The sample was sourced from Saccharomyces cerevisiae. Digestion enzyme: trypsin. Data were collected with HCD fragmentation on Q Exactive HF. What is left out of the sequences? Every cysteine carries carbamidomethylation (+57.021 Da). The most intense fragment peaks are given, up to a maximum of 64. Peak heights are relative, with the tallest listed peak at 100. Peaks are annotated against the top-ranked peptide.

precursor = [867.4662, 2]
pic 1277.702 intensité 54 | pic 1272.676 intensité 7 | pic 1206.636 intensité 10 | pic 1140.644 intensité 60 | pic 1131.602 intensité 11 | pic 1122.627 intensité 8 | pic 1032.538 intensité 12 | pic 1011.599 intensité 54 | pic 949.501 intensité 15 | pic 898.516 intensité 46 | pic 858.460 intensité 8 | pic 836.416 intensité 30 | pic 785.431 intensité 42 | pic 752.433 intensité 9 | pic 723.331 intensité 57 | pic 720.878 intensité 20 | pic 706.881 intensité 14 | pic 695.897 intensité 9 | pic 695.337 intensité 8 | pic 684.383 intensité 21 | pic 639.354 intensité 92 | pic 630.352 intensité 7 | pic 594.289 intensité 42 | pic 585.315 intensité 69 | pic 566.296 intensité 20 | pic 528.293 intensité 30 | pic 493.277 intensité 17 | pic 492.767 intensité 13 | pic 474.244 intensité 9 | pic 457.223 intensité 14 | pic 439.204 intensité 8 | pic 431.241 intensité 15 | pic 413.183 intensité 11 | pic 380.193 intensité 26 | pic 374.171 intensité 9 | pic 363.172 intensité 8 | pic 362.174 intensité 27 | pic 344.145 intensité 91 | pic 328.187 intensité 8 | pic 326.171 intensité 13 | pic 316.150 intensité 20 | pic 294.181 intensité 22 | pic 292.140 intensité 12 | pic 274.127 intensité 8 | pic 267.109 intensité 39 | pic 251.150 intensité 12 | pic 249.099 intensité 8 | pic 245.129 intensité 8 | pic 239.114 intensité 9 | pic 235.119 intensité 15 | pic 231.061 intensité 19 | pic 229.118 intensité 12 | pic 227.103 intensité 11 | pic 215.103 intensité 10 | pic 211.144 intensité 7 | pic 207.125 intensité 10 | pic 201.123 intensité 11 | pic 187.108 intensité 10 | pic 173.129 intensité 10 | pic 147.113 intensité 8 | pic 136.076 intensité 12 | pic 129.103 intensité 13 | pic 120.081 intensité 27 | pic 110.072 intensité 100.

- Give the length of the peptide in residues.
  Number of residues: 15.

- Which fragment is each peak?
  immonium H 110.072, immonium F 120.081, y1-H2O 129.103, y1 147.113, internal TV-CO 173.129, internal TV 201.123, internal PH-CO 207.125, internal DL 229.118, b2 231.061, internal PH 235.119, internal HE-CO 239.114, internal HE-H2O 249.099, internal IH 251.150, internal HE 267.109, internal GPH 292.140, y2 294.181, a3 316.150, b3 344.145, internal IHE 380.193, y3 431.241, internal LIHE 493.277, y4 528.293, a5 566.296, y5 585.315, b5 594.289, y11-H2O++ 630.352, y11++ 639.354, y6 684.383, a6 695.337, y12++ 695.897, b13++ 720.878, b6 723.331, y13++ 752.433, y7 785.431, b7 836.416, p-H2O++ 858.460, y8 898.516, b8 949.501, y9 1011.599, b9-H2O 1032.538, y10-H2O 1122.627, b10-H2O 1131.602, y10 1140.644, b11 1206.636, y11 1277.702

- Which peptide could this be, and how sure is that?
  DDLIHEIITVGPHFK (very high)

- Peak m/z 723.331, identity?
  m/z 723.331, ion b6, the first 6 residues (DDLIHE), charge 1+.

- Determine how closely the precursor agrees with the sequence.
  Against the calculated m/z of 867.4647, the error is +1.7 ppm.

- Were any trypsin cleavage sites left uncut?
  Count: 0.

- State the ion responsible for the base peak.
  Peak m/z 110.072 -> immonium H: the immonium ion of histidine.